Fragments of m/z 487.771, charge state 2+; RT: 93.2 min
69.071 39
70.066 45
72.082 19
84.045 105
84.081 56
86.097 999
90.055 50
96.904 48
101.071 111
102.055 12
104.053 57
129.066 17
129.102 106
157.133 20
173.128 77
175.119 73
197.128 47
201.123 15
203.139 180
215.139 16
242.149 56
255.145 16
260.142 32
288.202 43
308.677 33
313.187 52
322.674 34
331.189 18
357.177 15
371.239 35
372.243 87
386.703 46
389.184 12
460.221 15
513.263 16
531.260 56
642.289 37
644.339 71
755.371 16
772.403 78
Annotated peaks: y1 90.055; y2 203.139; b2 260.142; b3 389.184; b4 460.221; b5 531.260; b6 644.339; b6++ 322.674; b7 772.403; b7++ 386.703; y3-H2O 313.187; b7-NH3 755.371; int LQ 242.149; immonium E-H2O 84.045; immonium K-NH3 84.081; immonium L/I 86.097; immonium Q 101.071; immonium E 102.055; immonium M 104.053
Likeliest peptide: MKEAALQIA
ID confidence: confident, 99%
PTMs: none | Formula: C42H75N11O13S | Monoisotopic mass: 973.5267 Da | Share of listed intensity explained: 71% | Bond coverage: 7 of 8 | Precursor neutral mass: 973.527 Da | Cleavage: one end was not made by the enzyme

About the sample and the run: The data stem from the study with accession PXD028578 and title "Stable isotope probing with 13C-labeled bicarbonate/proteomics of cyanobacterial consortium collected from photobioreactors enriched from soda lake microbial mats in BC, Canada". The sample derives from Phormidium sp. OSCR. Stable isotope probing with 13C-bicarbonate combined with metaproteomics was used to follow carbon transfer from the cyanobacterium Candidatus Phormidium alkaliphilum to heterotrophic members of an alkaliphilic soda-lake consortium. Cultures from a stirred photobioreactor received 2% 13C bicarbonate under a 16:8 h light:dark cycle. Samples were taken initially and at the end of each day and night over two days. Sample conditions: material: cell pellet; treatment: 13C-bicarbonate (2% 13C); setting: stirred photobioreactor, 16:8 h light:dark. The digesting enzyme was trypsin. The instrument in this experiment was Q Exactive; ions were fragmented by HCD.